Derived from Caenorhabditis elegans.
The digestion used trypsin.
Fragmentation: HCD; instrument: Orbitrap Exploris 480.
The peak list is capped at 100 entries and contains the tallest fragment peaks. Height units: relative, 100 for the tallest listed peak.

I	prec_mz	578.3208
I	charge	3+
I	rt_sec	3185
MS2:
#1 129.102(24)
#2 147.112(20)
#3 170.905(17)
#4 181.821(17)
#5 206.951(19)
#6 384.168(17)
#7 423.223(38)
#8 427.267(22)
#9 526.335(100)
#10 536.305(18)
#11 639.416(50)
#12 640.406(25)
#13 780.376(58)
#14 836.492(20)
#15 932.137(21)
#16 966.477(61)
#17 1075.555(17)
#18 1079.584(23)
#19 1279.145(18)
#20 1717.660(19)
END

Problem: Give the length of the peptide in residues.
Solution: Length: 16 residues.

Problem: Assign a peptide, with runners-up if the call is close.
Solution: KAVGAVLQSVDEIFEK (confidence 0.99)

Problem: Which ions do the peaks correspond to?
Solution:
- y1-18, 129.102
- y1, 147.112
- y3, 423.223
- b5, 427.267
- b6, 526.335
- y4, 536.305
- b7, 639.416
- y6, 780.376
- b9-18, 836.492
- y8, 966.477

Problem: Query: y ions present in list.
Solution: y1, y3, y4, y6 and y8.

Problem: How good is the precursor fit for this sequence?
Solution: By calculation the m/z is 578.3208, which means an error of -0.1 ppm.

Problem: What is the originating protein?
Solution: Histone deacetylase 6 (hda-6, Q20296), residues 529 to 544.